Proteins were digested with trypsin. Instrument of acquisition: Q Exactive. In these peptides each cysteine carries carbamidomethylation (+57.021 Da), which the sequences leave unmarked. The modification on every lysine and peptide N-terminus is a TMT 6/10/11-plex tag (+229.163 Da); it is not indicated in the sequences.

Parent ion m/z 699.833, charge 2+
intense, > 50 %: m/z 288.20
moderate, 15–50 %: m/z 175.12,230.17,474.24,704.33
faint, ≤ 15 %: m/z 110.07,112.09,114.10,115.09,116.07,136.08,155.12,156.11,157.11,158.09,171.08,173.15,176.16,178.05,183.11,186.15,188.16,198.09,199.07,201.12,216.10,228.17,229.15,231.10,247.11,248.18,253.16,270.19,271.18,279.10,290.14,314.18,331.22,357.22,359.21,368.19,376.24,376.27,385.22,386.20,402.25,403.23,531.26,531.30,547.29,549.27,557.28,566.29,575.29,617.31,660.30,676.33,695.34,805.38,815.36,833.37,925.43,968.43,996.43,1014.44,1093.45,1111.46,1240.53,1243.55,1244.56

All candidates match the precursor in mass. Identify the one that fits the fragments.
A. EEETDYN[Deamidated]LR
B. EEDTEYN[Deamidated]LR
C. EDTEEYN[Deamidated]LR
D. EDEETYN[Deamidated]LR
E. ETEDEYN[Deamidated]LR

Choose C, EDTEEYN[Deamidated]LR.

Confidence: secure
Interpreted peaks:
m/z 175.12: y1 +R
m/z 288.20: y2 +L
m/z 403.23: y3 +N[Deamidated]
m/z 566.29: y4 +Y
m/z 695.34: y5 +E
m/z 925.43: y7 +TE
m/z 359.21: b1 +E
m/z 474.24: b2 +D
m/z 575.29: b3 +T
m/z 704.33: b4 +E
m/z 833.37: b5 +E
m/z 996.43: b6 +Y
m/z 1111.46: b7 +N[Deamidated]
m/z 157.11: y1-H2O
m/z 158.09: y1-NH3
m/z 270.19: y2-H2O
m/z 271.18: y2-NH3
m/z 385.22: y3-H2O
m/z 386.20: y3-NH3
m/z 549.27: y4-NH3
m/z 557.28: b3-H2O
m/z 815.36: b5-H2O
m/z 1093.45: b7-H2O
m/z 331.22: a1
m/z 547.29: a3
m/z 676.33: a4
m/z 805.38: a5
m/z 968.43: a6
m/z 231.10: TE internal
m/z 279.10: YN[Deamidated] internal
m/z 112.09: imm R-NH3
m/z 136.08: imm Y
m/z 230.17: tag ion